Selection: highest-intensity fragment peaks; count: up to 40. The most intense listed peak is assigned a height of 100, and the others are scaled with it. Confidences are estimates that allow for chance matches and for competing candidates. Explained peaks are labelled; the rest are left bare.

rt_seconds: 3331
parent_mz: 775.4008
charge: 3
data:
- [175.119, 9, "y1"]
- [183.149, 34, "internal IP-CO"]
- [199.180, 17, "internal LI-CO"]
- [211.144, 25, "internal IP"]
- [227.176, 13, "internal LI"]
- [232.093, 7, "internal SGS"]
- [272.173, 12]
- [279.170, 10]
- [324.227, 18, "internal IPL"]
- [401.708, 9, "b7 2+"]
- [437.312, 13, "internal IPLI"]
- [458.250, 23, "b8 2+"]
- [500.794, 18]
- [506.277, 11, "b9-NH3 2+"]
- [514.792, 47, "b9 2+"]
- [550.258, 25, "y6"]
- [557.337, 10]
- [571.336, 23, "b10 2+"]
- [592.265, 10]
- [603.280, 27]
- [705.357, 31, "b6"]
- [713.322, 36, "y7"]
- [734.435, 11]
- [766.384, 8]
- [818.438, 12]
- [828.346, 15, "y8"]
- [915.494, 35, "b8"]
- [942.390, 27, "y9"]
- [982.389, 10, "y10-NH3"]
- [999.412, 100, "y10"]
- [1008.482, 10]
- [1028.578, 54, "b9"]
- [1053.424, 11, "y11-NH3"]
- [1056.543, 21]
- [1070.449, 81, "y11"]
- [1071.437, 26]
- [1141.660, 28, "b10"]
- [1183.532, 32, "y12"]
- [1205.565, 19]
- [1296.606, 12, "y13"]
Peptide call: YGKNEIPLIIIAGNDYGSGSSR (prob. 0.99)
Mods: none; Elemental formula: C102H162N28O34; Theoretical neutral mass: 2323.1808 Da; Explained intensity: 79%; Bonds covered: 12 of 21; Protein: Cytoplasmic aconitate hydratase (PSYICH_LOCUS13773, A0A9P0DBD9); Location: 764-785; Neutral mass: 2323.181 Da; Order taken from the database: Y1-I6, G17-S21

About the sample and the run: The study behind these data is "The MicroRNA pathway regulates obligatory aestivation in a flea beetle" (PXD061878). Derived from Psylliodes chrysocephalus. Recorded for this sample: material: whole body, adult females (pool of 4). For digestion, trypsin was used. Instrument used: Q Exactive. Fragmentation used: HCD.